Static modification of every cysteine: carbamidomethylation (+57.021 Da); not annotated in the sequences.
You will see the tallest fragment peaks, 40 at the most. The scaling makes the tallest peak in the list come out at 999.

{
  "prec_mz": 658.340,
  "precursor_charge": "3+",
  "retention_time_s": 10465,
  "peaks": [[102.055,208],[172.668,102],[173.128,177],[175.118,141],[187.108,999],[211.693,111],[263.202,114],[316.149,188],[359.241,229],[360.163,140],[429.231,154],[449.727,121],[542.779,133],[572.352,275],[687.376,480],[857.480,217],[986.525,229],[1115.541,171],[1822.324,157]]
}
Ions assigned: 175.118 -> y1; 359.241 -> y3; 572.352 -> y5; 687.376 -> y6; 857.480 -> y8; 986.525 -> y9; 316.149 -> internal SLD; 102.055 -> imm E
Hits:
* ASLDMILNEEGLDNVIAR (0.90)
PTMs: none
Elemental formula: C83H141N23O30S
Calculated mass: 1971.9935 Da
Explained intensity: 45%
Precursor neutral mass: 1971.998 Da

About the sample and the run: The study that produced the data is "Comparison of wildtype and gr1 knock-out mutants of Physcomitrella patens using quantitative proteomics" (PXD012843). The origin of the sample is Physcomitrium patens. Sample details: material: protonema; treatment: low light; mixed genotypes: wild type background (plastid roGFP2 sensor line) and gr1 knockout. The sample was digested using trypsin. Instrument: Q Exactive (fragmentation by HCD).